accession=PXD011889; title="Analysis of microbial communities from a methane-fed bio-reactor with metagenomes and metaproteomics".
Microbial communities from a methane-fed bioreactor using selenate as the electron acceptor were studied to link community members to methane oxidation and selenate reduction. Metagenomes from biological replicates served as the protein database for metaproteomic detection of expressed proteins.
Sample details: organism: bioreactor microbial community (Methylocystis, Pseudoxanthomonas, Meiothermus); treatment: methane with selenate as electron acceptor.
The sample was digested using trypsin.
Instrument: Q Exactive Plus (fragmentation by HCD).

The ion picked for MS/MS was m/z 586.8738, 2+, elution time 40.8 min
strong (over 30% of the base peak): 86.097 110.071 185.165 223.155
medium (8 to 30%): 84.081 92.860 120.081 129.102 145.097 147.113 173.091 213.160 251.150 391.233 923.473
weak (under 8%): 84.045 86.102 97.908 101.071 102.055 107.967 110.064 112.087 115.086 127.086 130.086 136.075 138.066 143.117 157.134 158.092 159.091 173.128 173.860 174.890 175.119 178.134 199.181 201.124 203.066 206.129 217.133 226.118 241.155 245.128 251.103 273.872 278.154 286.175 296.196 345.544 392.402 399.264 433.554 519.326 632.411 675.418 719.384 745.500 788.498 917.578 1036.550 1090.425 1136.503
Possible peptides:
- KVEAIIKPFK - confident
Modified residues: none; Formula: C57H97N13O13; Precursor mass error: +0.1 ppm; Explained intensity: 35%; Backbone bonds with an ion: 5 of 9; Precursor neutral mass: 1171.733 Da; Order not shown by the fragments: K1-A4, P8-F9
Peak labels: 147.11 -> y1+ | 391.23 -> y3+ | 519.33 -> y4+ | 632.41 -> y5+ | 745.50 -> y6+ | 129.10 -> y1-H2O+ | 130.09 -> y1-NH3+ | 84.05 -> E-H2O immonium | 84.08 -> K-NH3 immonium | 86.10 -> L/I immonium | 102.06 -> E immonium | 120.08 -> F immonium